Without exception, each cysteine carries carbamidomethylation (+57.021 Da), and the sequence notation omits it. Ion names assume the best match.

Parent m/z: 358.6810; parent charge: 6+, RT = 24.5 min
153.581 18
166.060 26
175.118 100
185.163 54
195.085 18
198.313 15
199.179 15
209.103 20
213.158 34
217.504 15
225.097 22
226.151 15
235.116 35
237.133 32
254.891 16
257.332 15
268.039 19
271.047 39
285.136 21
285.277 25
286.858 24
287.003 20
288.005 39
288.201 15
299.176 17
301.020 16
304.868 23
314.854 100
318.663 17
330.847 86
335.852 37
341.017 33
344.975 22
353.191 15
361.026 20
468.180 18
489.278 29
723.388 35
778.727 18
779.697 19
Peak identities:
y1	175.12
y2	288.20
y5	489.28
y7	723.39
b2	213.16
y7-H2O 2+	353.19
a2	185.16
Leading candidate: LVHGGSEVFHSHHPHGGSIR
Confidence in the match: 55%
Competing matches: IVHGGSEVFHSHHPHGGSIR (35%)

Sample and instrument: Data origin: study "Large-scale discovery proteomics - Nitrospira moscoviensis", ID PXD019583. The sample originates from Nitrospira moscoviensis. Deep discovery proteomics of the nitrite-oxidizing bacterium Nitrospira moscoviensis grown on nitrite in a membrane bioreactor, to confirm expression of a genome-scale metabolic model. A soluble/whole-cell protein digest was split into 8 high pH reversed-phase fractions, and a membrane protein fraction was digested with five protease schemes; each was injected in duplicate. Conditions of this sample: run type: fraction series; strain: M-1; genome: NZ_CP011801.1; material: cells; medium: NOB mineral salts medium with nitrite; setting: membrane bioreactor, steady state; extract: soluble protein fraction, high pH reversed-phase fractionated; fraction: high pH fraction 6. Proteins were proteolysed with trypsin. Source instrument: Q Exactive.